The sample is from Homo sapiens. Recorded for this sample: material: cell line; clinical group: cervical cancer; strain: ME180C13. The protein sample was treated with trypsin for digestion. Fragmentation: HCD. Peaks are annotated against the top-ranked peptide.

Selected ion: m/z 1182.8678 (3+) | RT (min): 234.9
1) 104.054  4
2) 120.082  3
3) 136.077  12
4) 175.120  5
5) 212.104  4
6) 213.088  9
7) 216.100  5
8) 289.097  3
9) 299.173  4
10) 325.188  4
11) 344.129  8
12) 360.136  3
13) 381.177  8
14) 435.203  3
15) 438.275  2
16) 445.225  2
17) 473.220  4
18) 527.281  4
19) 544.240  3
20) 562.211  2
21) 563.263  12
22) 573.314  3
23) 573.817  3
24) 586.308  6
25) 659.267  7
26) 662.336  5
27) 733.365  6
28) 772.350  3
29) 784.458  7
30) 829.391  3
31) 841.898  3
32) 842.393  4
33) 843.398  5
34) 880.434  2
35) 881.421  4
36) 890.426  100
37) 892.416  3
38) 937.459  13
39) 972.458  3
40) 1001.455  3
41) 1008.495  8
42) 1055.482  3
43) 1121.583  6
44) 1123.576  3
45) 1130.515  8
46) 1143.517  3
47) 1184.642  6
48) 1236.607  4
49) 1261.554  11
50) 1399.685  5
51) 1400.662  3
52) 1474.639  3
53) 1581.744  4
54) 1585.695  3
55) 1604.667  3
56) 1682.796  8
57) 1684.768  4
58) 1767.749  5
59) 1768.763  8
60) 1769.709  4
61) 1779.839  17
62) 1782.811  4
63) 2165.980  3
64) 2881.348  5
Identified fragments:
175.12 y1
435.20 y3
563.26 y5
662.34 y6
733.37 y7
880.43 y8
937.46 y9
1008.50 y10
1121.58 y11
1236.61 y12
1399.69 y13
1682.80 y16
841.90 y16²⁺
1779.84 y17
890.43 y17²⁺
1143.52 y21²⁺
289.10 b3
360.14 b4
473.22 b5
586.31 b6
829.39 b9
1130.52 b12
1261.55 b13
1604.67 b16
1767.75 b17
881.42 y17-H2O²⁺
1585.70 y30-NH3²⁺
445.23 a5
213.09 internal-PD
299.17 internal-AVGA
344.13 internal-MPD
381.18 internal-PPGE
544.24 internal-PPGEY
659.27 internal-PPGEYD
104.05 imm. M
120.08 imm. F
136.08 imm. Y
842.39 y16²⁺+i
1768.76 b17+i
Interpretation: AGC[Carbamidomethyl]ALLGGETAEMPDMYPPGEYDLAGFAVGAMER [99%]
Precursor mass error: +5.8 ppm
Share of listed intensity explained: 79%
Observed mass: 3545.582 Da